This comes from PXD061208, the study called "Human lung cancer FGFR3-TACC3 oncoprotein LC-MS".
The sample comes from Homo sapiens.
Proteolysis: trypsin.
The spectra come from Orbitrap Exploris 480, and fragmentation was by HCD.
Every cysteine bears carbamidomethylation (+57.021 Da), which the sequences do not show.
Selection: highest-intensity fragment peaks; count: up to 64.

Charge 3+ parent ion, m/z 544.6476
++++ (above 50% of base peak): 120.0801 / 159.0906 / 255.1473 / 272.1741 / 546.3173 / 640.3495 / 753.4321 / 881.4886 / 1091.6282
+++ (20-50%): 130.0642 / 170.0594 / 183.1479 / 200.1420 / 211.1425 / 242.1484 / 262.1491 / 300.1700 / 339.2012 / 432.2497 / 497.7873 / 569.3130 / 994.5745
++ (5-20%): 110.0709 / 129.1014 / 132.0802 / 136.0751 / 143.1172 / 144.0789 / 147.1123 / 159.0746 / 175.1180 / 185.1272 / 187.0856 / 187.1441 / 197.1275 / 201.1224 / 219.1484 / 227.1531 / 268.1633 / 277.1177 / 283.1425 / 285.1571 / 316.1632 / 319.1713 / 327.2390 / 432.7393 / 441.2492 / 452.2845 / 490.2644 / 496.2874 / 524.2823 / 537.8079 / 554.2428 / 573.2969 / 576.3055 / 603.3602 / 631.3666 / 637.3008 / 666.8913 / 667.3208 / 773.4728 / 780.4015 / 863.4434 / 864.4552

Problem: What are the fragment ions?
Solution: [(175.1180, "y1 +R"), (262.1491, "y2 +S"), (319.1713, "y3 +G"), (432.2497, "y4 +L"), (569.3130, "y5 +H"), (285.1571, "y5++"), (640.3495, "y6 +A"), (753.4321, "y7 +L"), (881.4886, "y8 +Q"), (441.2492, "y8++"), (994.5745, "y9 +L"), (497.7873, "y9++"), (1091.6282, "y10 +P"), (546.3173, "y10++"), (631.3666, "y12++ +GL"), (666.8913, "y13++ +A"), (300.1700, "b2 +WL"), (432.7393, "y8-NH3++"), (537.8079, "y10-NH3++"), (272.1741, "a2"), (183.1479, "internal LP-CO"), (185.1272, "internal LA"), (211.1425, "internal LP"), (242.1484, "internal LQ"), (268.1633, "internal GLP"), (339.2012, "internal PLQ"), (452.2845, "internal LPLQ"), (110.0709, "imm. H"), (159.0906, "imm. W")]

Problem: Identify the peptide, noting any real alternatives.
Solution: WLAGLPLQLAHLGSR (99%)

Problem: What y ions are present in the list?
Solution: y1, y2, y3, y4, y5, y6, y7, y8, y9, y10, y12 and y13.